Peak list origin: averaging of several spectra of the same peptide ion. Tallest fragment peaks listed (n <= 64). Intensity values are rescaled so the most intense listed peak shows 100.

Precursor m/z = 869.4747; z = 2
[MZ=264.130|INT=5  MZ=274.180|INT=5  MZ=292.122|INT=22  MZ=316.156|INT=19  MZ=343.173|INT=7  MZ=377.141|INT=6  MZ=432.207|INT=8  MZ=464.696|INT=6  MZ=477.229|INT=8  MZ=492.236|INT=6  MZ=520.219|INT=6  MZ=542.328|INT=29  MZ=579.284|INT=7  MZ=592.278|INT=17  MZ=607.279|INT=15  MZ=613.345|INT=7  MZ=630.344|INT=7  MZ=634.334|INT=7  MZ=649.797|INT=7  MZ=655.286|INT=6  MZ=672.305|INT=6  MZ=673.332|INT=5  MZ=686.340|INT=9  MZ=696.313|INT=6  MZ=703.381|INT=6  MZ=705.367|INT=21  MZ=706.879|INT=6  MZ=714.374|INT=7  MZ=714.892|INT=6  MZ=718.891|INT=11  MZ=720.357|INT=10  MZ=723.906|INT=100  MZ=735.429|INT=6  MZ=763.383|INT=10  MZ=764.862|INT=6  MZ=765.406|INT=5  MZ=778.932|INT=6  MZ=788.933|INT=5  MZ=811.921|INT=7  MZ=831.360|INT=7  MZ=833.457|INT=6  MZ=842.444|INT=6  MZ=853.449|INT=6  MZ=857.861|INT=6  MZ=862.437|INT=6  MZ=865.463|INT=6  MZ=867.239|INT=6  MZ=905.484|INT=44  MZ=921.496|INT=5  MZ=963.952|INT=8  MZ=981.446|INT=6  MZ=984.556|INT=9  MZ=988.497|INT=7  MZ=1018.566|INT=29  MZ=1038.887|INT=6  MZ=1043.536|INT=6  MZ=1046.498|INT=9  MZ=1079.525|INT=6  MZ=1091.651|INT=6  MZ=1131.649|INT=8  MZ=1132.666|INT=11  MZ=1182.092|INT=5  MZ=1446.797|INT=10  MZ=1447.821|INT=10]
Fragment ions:
ion	m/z
y5	592.278
y6	705.367
y8	905.484
y9	1018.566
y10	1131.649
y13	1446.797
y13++	723.906
b2	292.122
b5	607.279
b6	720.357
b7	833.457
y13-H2O++	714.892
y14-H2O++	778.932
a2	264.130
a5	579.284
PAF internal	316.156
PAFLI internal	542.328
y10 M+1	1132.666
y13 M+1	1447.821
Proposed sequence: YQPAFLISLIEQSTK
Chance of being right: 90%
Modified residues: none
Elemental formula: C81H128N18O24
Theoretical neutral mass: 1736.9349 Da
Intensity explained: 56%
Cleavages seen: 6 of 14
Order not fixed by the main ion series: Y1-Q2, P3-F5, S8-L9, E11-K15

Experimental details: The sample was sourced from Zea mays. Fragmentation mode: CID.